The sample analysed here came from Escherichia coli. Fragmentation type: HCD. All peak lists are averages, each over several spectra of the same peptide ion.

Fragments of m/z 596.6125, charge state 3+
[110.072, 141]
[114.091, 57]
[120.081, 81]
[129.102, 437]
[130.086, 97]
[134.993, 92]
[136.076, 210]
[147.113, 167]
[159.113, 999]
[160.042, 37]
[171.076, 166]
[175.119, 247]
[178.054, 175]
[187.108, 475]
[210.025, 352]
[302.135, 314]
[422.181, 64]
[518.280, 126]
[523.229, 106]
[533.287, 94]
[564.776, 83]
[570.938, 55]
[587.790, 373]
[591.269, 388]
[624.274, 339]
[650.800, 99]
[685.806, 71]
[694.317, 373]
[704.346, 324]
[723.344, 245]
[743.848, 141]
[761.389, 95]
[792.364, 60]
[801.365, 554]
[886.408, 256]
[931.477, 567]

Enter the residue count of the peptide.
Its length is 16 residues.

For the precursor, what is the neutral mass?
The calculation (m/z − 1.00728) × 3 returns 1786.816 Da.

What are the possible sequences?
{"SVDVSGDNKYVTTSC[Carbamidomethyl]R": "near certain, 99%"}

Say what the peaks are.
y1 175.119; y3 422.181; y4 523.229; y5 624.274; y6 723.344; y7 886.408; y9^2 564.776; y11^2 650.800; y12^2 694.317; y13^2 743.848; y14^2 801.365; b2 187.108; b3 302.135; y12-17^2 685.806; y14-18^2 792.364; a2 159.113; immonium Y 136.076